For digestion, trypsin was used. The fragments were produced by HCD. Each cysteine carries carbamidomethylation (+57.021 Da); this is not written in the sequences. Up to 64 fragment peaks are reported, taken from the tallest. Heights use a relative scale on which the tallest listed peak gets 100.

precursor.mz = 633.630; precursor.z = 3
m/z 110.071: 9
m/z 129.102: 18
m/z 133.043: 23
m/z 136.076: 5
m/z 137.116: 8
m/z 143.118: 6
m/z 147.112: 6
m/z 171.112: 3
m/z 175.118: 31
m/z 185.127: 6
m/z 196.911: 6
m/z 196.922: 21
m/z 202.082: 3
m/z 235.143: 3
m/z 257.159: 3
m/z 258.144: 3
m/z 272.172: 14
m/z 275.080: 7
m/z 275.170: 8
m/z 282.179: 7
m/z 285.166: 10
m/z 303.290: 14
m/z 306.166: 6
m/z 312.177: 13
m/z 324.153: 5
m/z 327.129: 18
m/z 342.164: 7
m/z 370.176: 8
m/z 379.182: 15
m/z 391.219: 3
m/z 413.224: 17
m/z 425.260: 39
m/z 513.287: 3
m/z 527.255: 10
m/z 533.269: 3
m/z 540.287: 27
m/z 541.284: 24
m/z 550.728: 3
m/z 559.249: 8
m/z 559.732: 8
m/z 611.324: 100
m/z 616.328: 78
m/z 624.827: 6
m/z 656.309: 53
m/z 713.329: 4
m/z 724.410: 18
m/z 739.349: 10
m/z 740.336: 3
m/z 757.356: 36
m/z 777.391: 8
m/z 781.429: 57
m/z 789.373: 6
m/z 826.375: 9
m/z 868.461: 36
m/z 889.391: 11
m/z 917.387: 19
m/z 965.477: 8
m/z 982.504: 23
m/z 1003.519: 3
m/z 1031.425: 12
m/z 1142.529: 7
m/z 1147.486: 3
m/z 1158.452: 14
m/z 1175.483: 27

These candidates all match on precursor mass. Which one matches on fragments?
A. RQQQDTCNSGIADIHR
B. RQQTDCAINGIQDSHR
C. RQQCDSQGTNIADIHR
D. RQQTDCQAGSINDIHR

A

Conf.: probable
Ion assignments: 110.071 = imm. H; 133.043 = imm. C(cam); 143.118 = GI-CO internal; 171.112 = GI internal; 175.118 = y1; 185.127 = IA internal; 202.082 = NS internal; 258.144 = SGI internal; 275.080 = CN internal; 285.166 = b2; 306.166 = y5^2; 312.177 = y2; 370.176 = b6-H2O^2; 379.182 = b6^2; 391.219 = y7^2; 413.224 = b3; 425.260 = y3; 513.287 = a4; 540.287 = y4; 541.284 = b4; 550.728 = b9-H2O^2; 559.732 = b9^2; 611.324 = y5; 656.309 = b5; 724.410 = y6; 739.349 = b6-H2O; 740.336 = b6-NH3; 757.356 = b6; 781.429 = y7; 868.461 = y8; 889.391 = a7; 917.387 = b7; 965.477 = y9-NH3; 982.504 = y9; 1031.425 = b8; 1142.529 = y10; 1147.486 = a10; 1158.452 = b10-NH3; 1175.483 = b10